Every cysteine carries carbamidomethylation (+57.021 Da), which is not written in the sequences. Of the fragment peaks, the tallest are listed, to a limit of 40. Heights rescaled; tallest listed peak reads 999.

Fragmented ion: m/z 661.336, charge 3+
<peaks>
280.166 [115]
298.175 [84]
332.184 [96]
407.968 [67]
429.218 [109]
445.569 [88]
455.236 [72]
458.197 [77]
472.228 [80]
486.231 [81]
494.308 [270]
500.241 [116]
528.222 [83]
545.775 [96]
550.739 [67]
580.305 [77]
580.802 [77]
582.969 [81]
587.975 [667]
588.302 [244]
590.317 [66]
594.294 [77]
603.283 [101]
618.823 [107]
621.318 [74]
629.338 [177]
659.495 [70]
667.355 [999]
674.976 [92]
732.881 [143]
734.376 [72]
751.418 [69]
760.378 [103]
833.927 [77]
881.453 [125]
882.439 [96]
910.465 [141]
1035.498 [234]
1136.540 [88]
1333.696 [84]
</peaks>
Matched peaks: 280.166: int. PSL-18, 298.175: int. PSL, 332.184: y5-17^2, 429.218: int. PSLM, 494.308: y4, 500.241: b5-18, 587.975: y16^3, 590.317: y10^2, 618.823: y11^2, 667.355: y12^2, 732.881: y13^2, 751.418: y6, 881.453: y16^2, 1333.696: y12
Suggested sequence: YGPSLMPGGNKEAWPHIK [0.90]
Mods: none; Elemental formula: C91H136N24O24S; Precursor neutral mass: 1980.986 Da; Residues whose order the peaks leave open: Y1-G2, P3-L5, G9-E12, A13-W14, P15-K18

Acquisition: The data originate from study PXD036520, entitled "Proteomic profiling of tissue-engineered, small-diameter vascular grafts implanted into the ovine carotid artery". The sample material stems from Ovis aries. Proteolytic enzyme: trypsin. Instrument for these spectra: timsTOF Pro.